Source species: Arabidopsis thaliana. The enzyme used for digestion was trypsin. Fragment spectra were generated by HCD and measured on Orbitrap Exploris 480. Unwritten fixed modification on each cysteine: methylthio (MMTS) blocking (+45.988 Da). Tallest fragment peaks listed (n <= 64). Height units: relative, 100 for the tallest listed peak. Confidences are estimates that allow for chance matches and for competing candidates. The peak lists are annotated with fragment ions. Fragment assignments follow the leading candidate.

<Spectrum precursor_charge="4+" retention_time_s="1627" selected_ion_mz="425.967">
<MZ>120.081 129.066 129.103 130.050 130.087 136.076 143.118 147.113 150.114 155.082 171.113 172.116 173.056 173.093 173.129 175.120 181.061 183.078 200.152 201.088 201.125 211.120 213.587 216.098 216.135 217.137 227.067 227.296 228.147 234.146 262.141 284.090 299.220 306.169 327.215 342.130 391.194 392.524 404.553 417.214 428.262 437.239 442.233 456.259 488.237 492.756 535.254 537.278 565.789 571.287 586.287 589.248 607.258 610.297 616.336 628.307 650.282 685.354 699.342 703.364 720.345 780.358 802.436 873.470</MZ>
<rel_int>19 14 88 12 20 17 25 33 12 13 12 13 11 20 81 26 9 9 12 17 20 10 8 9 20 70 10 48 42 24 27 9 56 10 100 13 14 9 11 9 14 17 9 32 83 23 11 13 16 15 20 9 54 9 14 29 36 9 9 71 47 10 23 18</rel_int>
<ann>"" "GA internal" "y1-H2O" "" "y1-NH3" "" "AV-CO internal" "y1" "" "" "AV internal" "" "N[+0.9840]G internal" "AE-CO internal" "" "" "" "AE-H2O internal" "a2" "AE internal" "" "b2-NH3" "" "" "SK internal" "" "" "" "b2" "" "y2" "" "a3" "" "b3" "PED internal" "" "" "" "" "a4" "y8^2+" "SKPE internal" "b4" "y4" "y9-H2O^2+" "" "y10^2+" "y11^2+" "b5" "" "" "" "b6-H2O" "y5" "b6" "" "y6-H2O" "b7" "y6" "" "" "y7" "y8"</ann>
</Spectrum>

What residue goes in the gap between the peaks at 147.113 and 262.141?
The residue mass of aspartate (D) is 115.027, which matches the gap of 115.028.

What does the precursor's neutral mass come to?
The calculation (m/z − 1.00728) × 4 returns 1699.839 Da.

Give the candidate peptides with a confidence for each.
RAVEN[+0.9840]GAEAVSKPEDK (very strong)

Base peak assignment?
At m/z 327.215: b3, corresponding to the first 3 residues (RAV), charge 1+.

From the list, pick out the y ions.
y1, y2, y4, y5, y6, y7, y8, y10 and y11.

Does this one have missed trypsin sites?
1, after R1.

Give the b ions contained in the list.
b2, b3, b4, b5, b6 and b7.